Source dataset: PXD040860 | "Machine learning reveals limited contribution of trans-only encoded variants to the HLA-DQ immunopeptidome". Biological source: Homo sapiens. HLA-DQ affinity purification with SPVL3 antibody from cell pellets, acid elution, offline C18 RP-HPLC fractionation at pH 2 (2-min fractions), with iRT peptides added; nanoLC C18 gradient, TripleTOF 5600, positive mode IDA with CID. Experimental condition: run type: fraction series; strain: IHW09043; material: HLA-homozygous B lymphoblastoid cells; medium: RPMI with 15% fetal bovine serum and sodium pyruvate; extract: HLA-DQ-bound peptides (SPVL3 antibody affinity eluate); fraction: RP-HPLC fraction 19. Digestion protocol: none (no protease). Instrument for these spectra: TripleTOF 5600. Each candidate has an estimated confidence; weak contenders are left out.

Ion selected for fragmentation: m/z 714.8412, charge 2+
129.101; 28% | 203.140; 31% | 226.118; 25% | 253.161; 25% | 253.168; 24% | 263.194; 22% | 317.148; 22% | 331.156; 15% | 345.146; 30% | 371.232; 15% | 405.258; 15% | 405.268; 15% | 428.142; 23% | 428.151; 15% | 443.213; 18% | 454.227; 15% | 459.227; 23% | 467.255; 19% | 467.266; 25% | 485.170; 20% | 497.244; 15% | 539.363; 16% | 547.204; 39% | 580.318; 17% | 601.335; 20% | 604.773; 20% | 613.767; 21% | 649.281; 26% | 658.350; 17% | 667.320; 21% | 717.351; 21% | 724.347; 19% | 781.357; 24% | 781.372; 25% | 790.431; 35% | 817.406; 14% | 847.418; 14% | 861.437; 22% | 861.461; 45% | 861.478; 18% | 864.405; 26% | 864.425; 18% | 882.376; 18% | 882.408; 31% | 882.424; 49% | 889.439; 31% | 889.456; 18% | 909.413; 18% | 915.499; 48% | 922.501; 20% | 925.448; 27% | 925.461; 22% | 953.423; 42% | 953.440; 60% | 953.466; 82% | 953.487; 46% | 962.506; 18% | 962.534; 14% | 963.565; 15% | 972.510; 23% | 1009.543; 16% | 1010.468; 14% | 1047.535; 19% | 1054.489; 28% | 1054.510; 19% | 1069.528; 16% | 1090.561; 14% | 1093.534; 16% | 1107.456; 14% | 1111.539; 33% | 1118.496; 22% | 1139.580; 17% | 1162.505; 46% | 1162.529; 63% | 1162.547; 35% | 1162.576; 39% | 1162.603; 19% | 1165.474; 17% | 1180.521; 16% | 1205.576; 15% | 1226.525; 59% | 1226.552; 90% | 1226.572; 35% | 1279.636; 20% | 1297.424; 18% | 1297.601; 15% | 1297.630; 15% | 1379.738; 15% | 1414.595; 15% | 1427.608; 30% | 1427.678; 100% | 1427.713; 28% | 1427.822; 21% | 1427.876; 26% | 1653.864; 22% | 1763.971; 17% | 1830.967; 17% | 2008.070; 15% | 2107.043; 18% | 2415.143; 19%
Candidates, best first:
  IRYM[Oxidation]SGGTATGDAI | 99%
Modifications: oxidation on M4
Molecular formula: C59H97N17O22S
Calculated monoisotopic mass: 1427.6715 Da
Mass error: -2.5 ppm
From protein: Cochlin (COCH, O43405)
Protein positions: 437-450
Taxon: Homo sapiens
Neutral mass: 1427.668 Da
Residues whose order the peaks leave open: I1-S5
Peak annotations: 1226.552 -> b(12) | 953.440 -> b(9) | 1162.547 -> b(12)-CH4SO | 1111.539 -> b(11) | 203.140 -> y(2) | 882.408 -> b(8) | 1054.489 -> b(10) | 864.405 -> b(8)-H2O | 781.372 -> b(7) | 253.168 -> b(2)-NH3 | 925.461 -> a(9) | 613.767 -> b(12)++ | 667.320 -> b(5) | 604.773 -> b(12)-H2O++ | 724.347 -> b(6) | 889.456 -> b(9)-CH4SO | 405.258 -> a(3) | 1297.601 -> b(13)